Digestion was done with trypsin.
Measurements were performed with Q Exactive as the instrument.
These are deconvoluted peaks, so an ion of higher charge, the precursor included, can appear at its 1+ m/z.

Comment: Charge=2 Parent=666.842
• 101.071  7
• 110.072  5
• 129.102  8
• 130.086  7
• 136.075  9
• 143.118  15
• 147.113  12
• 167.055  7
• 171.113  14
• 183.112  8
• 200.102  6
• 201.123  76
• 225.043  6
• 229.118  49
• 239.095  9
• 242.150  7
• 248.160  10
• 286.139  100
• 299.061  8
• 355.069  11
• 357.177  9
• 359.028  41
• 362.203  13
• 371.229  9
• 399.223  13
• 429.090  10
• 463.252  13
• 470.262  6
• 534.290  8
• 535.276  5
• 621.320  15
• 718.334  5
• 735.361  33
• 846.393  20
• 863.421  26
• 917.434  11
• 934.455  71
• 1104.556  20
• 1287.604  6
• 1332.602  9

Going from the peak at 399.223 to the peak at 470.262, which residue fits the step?
With a residue mass of 71.037, alanine (A) matches the gap of 71.039.

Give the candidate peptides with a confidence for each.
DLGLAQNSATNTK
Conf.: 0.99

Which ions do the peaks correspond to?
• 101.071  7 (imm Q)
• 110.072  5 (?)
• 129.102  8 (y1-H2O)
• 130.086  7 (y1-NH3)
• 136.075  9 (?)
• 143.118  15 (int LG-CO)
• 147.113  12 (y1)
• 167.055  7 (?)
• 171.113  14 (int LG)
• 183.112  8 (?)
• 200.102  6 (int AQ)
• 201.123  76 (a2)
• 225.043  6 (?)
• 229.118  49 (b2)
• 239.095  9 (?)
• 242.150  7 (int GLA)
• 248.160  10 (y2)
• 286.139  100 (b3)
• 299.061  8 (?)
• 355.069  11 (?)
• 357.177  9 (?)
• 359.028  41 (?)
• 362.203  13 (y3)
• 371.229  9 (a4)
• 399.223  13 (b4)
• 429.090  10 (?)
• 463.252  13 (y4)
• 470.262  6 (b5)
• 534.290  8 (y5)
• 535.276  5 (?)
• 621.320  15 (y6)
• 718.334  5 (y7-NH3)
• 735.361  33 (y7)
• 846.393  20 (y8-NH3)
• 863.421  26 (y8)
• 917.434  11 (y9-NH3)
• 934.455  71 (y9)
• 1104.556  20 (y11)
• 1287.604  6 (?)
• 1332.602  9 (?)